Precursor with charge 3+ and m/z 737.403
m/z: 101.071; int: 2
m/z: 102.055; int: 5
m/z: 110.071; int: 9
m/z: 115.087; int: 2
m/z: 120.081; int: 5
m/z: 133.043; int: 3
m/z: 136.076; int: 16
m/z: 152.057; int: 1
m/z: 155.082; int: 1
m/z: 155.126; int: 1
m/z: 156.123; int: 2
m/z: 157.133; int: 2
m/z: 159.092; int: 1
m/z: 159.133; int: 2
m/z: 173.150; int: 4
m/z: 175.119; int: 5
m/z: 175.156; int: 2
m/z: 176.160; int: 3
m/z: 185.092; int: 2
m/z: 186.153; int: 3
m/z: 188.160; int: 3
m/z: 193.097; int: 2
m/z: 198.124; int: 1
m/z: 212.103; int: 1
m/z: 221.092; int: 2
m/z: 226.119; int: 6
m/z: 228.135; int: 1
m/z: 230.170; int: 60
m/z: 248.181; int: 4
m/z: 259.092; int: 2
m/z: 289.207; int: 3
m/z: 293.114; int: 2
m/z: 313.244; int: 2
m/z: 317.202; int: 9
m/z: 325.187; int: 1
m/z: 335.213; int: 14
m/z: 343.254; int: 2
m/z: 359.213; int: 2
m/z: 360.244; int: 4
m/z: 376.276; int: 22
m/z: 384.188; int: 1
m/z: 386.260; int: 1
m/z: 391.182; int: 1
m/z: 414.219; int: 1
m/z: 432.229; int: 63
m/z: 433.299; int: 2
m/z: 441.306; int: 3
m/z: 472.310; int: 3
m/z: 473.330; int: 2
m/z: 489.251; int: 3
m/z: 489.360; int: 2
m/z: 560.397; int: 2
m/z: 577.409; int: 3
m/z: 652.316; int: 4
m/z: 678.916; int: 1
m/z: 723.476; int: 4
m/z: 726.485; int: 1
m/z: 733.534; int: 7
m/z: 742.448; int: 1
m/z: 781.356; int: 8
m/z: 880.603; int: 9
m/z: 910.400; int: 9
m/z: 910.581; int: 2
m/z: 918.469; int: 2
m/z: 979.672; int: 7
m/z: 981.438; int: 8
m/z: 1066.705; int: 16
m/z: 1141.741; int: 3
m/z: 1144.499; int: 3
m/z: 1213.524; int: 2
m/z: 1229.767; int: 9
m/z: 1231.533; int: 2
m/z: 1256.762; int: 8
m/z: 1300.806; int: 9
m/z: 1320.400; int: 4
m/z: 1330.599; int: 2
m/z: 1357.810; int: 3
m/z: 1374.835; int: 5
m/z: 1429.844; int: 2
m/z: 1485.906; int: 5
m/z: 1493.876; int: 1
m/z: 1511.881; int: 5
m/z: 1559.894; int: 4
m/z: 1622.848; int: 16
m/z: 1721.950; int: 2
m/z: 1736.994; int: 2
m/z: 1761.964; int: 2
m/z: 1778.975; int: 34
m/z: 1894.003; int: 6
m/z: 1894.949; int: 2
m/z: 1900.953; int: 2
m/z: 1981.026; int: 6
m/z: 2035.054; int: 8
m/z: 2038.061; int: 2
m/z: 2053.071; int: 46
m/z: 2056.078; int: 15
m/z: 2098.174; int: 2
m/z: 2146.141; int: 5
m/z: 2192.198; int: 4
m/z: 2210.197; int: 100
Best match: (tmt)-SN(deam)GYEEAYSVFK(tmt)K(tmt)
P(correct): 99%
PTMs: a TMT 6/10/11-plex tag on the N-terminus, deamidation on N2, a TMT 6/10/11-plex tag on K12 and a TMT 6/10/11-plex tag on K13; Chemical formula: C93[13C]12H159N18[15N]3O30; Calculated mass: 2209.1875 Da; Bond coverage: 12 of 12; Organism: Homo sapiens; Residues whose order the peaks leave open: none
Assigned peaks: {"102.055": "E immonium", "120.081": "F immonium", "136.076": "Y immonium", "230.170": "whole tag", "289.207": "a1", "317.202": "b1", "376.276": "y1", "414.219": "b2-H2O", "432.229": "b2", "489.251": "b3", "652.316": "b4", "733.534": "y2", "781.356": "b5", "880.603": "y3", "910.400": "b6", "979.672": "y4", "981.438": "b7", "1066.705": "y5", "1144.499": "b8", "1213.524": "b9-H2O", "1229.767": "y6", "1231.533": "b9", "1300.806": "y7", "1330.599": "b10", "1429.844": "y8", "1721.950": "y10", "1778.975": "y11", "1894.003": "y12", "2210.197": "parent"}

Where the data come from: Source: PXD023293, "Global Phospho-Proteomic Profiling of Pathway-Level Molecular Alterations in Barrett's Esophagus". Derived from Homo sapiens. Biopsies lysed in 8 M urea, homogenized, reduced/alkylated, trypsin digested, TMT-11plex labelled and pooled; offline reverse-phase fractionation (discovery cohort); TiO2 phosphopeptide enrichment; Easy nLC 1200 nanoflow LC on Q Exactive HF-X, HCD; MaxQuant search. Recorded for this sample: material: esophageal biopsy; multiplexed: Barrett's esophagus, paired adjacent normal and non-Barrett's control biopsies. Digestion: trypsin. Instrument of acquisition: Q Exactive HF-X. Multiply charged fragments may be listed at their singly charged m/z, since the data were charge-deconvoluted.